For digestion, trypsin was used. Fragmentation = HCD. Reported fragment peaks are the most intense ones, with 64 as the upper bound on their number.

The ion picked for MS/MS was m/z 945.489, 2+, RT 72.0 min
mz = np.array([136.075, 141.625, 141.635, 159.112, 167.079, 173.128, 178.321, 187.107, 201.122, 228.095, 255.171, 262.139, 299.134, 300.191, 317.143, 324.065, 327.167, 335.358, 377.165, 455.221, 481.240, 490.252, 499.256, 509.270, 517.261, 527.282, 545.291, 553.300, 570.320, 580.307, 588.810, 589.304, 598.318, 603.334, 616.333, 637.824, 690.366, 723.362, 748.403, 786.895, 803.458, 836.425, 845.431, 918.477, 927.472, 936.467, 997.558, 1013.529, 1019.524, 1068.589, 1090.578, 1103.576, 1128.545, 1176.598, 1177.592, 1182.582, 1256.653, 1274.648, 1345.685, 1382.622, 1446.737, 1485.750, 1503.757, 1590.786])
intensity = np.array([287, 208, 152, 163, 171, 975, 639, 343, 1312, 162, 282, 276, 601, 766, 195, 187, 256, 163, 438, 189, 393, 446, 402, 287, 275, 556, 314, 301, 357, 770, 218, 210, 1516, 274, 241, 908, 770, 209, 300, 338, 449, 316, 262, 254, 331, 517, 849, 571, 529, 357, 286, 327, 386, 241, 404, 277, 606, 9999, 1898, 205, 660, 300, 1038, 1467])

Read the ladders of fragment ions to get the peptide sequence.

The precursor m/z of 945.489 at charge 2+ translates to a neutral mass of 1888.963 Da.

From the C-terminus, the y series, with water plus one proton (19.018) as its origin:
y2 262.139: +243.121 = a gap consistent with D + K, or R + S
y3 377.165: +115.026 = D
y4 490.252: +113.087 = L/I
y5 603.334: +113.082 = L/I
y6 690.366: +87.032 = S
y7 803.458: +113.092 = L/I
y8 918.477: +115.019 = D
y9 1019.524: +101.047 = T
y10 1090.578: +71.054 = A
y11 1177.592: +87.014 = S
y12 1274.648: +97.056 = P
y13 1345.685: +71.037 = A
y14 1446.737: +101.052 = T
y15 1503.757: +57.020 = G
y16 1590.786: +87.029 = S
MH+ - last y ion: 299.18 = a gap, not read here

b series, N-terminal residue first, counted from a proton (1.007):
b2 201.122: +200.115 = a gap consistent with L/I + S, or T + V
b3 300.191: +99.069 = V
b(n) 545.291: +245.100 = a gap consistent with M + N
b(n) 616.333: +71.042 = A

Together the steps give [200.115]VSGTAPSATDLSLLD[243.121], with each open stretch written as its mass. I and L are not distinguished.

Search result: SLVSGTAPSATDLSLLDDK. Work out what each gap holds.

SL accounts for the 200.115 gap (calc. 200.116).
DK accounts for the 243.121 gap (calc. 243.122).
The whole peptide comes to 1888.963 Da, against 1888.963 measured.

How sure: secure, 99%
Peak assignments: internal VS-28 159.112 | a2 173.128 | internal VS 187.107 | b2 201.122 | y2 262.139 | b3 300.191 | internal SGTA 317.143 | internal GTAP 327.167 | y3 377.165 | y4 490.252 | b6-18 527.282 | b6 545.291 | y11^2+ 589.304 | b7-18 598.318 | y5 603.334 | b7 616.333 | y12^2+ 637.824 | y6 690.366 | y16-18^2+ 786.895 | y7 803.458 | y17-18^2+ 836.425 | y17^2+ 845.431 | y8 918.477 | parent-18^2+ 936.467 | y9 1019.524 | y10 1090.578 | y11 1177.592 | b13-18 1182.582 | y12-18 1256.653 | y12 1274.648 | y13 1345.685 | y14 1446.737 | y15-18 1485.750 | y15 1503.757 | y16 1590.786